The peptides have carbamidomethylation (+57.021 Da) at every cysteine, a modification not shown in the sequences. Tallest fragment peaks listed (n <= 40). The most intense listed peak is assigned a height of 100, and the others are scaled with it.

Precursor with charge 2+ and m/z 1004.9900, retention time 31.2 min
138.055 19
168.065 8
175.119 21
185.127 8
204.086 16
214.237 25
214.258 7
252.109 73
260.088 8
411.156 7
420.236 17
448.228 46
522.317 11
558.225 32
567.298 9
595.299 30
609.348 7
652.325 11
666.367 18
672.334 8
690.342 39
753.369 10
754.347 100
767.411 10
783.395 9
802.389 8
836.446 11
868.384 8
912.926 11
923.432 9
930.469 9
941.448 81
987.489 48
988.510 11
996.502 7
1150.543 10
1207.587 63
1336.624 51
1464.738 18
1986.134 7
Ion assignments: y_1 +R = 175.119, y_4 +PIH = 522.317, y_5 +S = 609.348, y_6 +G = 666.367, y_7 +T = 767.411, y_8 +Y = 930.469, y_9 +G = 987.489, y_10 +Y = 1150.543, y_11 +G = 1207.587, y_12 +E = 1336.624, y_13 +K = 1464.738, y_14^2 +T = 783.395, y_17^2 +SGD = 912.926, b_2 +LA = 185.127, b_8 = 802.389, y_11-18^2 = 595.299, int(SGD) = 260.088
Best candidate: LASGDTKEGYGYTGSPIHR
Estimated probability: 99%
Modifications: none | Precursor mass error: +0.2 ppm | Explained intensity: 38% | Cleavages seen: 13 of 18 | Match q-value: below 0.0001 | Measured neutral mass: 2007.965 Da | Residues whose order the peaks leave open: L1-A2, S3-D5, P16-H18

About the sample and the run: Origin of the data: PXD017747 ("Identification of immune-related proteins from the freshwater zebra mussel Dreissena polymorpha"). Sample source (organism): Dreissena polymorpha. The sample was digested using trypsin. Source instrument: Q Exactive HF.